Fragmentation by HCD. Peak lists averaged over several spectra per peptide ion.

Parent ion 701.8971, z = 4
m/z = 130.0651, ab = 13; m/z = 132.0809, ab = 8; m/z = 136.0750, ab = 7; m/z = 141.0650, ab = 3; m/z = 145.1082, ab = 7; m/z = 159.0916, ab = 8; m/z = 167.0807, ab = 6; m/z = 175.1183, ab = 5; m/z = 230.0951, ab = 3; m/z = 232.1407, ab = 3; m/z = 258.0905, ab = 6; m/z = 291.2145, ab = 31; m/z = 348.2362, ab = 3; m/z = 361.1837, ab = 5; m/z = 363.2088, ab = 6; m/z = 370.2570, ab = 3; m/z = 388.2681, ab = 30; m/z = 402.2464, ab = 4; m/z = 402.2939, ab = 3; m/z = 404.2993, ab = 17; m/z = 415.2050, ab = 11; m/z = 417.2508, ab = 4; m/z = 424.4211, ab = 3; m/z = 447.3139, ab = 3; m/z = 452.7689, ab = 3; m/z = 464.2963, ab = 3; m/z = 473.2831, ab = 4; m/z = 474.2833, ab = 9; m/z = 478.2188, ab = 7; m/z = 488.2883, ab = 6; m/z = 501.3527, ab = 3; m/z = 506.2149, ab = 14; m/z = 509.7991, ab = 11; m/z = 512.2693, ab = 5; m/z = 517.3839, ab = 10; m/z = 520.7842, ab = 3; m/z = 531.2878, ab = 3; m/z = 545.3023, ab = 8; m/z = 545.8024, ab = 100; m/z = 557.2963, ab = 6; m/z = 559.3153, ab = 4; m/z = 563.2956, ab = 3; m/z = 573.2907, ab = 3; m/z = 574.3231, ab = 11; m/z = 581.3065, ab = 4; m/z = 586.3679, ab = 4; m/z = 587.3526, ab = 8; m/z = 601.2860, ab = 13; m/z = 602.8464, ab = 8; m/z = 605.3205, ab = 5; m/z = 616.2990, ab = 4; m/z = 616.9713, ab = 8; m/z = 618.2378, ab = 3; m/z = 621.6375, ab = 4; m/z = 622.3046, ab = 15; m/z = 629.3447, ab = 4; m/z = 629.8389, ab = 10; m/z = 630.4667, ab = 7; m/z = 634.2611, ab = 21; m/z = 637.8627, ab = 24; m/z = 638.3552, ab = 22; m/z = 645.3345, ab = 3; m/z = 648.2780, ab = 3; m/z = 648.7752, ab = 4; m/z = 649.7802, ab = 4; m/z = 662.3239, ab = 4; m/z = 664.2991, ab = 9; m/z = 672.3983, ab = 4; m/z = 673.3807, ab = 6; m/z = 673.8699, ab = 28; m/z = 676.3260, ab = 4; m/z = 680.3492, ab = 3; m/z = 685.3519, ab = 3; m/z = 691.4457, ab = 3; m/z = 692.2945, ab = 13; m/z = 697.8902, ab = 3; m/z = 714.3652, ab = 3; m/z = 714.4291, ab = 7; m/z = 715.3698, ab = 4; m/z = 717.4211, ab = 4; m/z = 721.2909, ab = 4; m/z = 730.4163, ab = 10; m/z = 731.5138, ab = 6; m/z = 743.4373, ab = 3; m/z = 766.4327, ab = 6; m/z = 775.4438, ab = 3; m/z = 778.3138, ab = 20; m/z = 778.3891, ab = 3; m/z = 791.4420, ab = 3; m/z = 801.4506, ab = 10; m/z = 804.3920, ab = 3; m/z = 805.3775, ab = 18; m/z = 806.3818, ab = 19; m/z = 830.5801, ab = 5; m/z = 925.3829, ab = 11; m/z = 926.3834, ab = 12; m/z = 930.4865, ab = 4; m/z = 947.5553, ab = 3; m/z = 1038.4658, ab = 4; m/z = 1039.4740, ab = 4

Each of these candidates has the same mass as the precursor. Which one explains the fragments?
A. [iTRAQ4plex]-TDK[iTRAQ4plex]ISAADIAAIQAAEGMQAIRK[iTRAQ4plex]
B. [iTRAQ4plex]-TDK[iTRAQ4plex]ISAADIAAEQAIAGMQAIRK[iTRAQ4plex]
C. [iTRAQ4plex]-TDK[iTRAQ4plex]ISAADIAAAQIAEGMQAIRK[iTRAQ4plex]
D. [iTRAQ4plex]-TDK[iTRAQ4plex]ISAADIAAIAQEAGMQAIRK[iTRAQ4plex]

D. Per candidate, the matched b and y ions number 15 for A, 14 for B, 14 for C and 17 for D.

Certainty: 0.99
Ion assignments: 545.80: b8++, 291.21: y1, 673.87: y11++, 637.86: b10++, 638.36: y10++, 509.80: y8++, 574.32: y9++, 801.45: y14++, 629.84: y10-NH3++, 730.42: y12++, 474.28: y7++, 145.11: whole tag, 488.29: b7++, 673.38: b11++, 361.18: b2, 629.34: b10-NH3++, 417.25: b5++, 947.56: y7, 447.31: y2, 452.77: b6++